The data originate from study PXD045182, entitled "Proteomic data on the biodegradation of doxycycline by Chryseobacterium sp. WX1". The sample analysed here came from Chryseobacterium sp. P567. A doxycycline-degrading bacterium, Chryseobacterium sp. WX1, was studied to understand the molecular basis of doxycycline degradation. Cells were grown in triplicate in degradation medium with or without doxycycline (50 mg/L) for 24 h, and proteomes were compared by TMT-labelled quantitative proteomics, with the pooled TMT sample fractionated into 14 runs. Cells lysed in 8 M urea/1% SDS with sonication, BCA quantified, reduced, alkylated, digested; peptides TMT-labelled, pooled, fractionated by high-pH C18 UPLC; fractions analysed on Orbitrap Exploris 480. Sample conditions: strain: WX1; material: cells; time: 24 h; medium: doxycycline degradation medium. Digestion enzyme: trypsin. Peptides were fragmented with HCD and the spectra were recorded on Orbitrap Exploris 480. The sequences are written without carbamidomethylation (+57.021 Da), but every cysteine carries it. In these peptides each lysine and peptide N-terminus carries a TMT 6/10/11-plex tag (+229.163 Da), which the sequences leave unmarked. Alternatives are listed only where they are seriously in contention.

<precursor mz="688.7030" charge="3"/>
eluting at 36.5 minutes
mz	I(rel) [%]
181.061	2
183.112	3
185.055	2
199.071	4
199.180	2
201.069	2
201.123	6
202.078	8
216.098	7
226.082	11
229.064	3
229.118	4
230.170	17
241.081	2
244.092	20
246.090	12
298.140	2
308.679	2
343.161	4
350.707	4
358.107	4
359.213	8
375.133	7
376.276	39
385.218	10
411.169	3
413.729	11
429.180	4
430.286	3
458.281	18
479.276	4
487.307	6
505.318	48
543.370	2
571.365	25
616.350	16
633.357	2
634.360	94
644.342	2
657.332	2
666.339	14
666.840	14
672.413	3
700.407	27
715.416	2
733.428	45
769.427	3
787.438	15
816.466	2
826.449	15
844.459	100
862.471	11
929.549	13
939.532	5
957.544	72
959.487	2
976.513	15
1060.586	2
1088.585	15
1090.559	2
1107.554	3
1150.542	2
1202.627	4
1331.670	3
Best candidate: EVLESGLMNEVEEK (0.99)
Theoretical neutral mass: 2063.0862 Da
Matched intensity: 87%
Bond coverage: 13 of 13
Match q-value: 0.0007
Observed mass: 2063.087 Da
Residues the ladder does not order: none
Fragment annotation: 201.123 EV-CO internal | 216.098 NE-CO internal | 226.082 NE-H2O internal | 229.118 EV internal | 230.170 cleaved tag | 244.092 NE internal | 246.090 MN internal | 308.679 y(3)-H2O++ | 343.161 NEV internal | 359.213 b(1) | 375.133 MNE internal | 376.276 y(1) | 430.286 a(2) | 458.281 b(2) | 487.307 y(2)-H2O | 505.318 y(2) | 543.370 a(3) | 571.365 b(3) | 616.350 y(3)-H2O | 634.360 y(3) | 672.413 a(4) | 700.407 b(4) | 715.416 y(4)-H2O | 733.428 y(4) | 769.427 b(5)-H2O | 787.438 b(5) | 816.466 a(6) | 826.449 b(6)-H2O | 844.459 b(6) | 862.471 y(5) | 929.549 a(7) | 939.532 b(7)-H2O | 957.544 b(7) | 959.487 y(6)-NH3 | 976.513 y(6) | 1060.586 a(8) | 1088.585 b(8) | 1107.554 y(7) | 1202.627 b(9) | 1331.670 b(10)